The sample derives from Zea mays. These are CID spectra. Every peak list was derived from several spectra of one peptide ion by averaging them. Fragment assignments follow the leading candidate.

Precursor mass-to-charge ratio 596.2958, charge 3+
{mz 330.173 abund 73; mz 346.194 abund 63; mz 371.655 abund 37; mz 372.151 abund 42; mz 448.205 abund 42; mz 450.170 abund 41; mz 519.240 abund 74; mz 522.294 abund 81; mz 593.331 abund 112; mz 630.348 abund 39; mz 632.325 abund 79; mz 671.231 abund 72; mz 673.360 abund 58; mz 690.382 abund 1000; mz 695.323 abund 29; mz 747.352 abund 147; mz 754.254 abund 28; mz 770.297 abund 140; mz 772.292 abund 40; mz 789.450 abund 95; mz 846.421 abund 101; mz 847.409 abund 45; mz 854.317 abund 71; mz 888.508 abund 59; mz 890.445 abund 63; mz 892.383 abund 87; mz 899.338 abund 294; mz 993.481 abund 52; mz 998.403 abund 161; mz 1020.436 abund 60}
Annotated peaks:
b8²⁺: 450.170
y4: 522.294
y5: 593.331
b6: 671.231
y6-NH3: 673.360
y6: 690.382
b7: 770.297
y7: 789.450
y8: 888.508
b8: 899.338
b9: 998.403
Putative IDs:
#1 AMGHC[+57.0215]NVEVVPASLFR, highly likely
PTMs: carbamidomethylation on C5
Calculated mass: 1785.8654 Da
Bond coverage: 7 of 15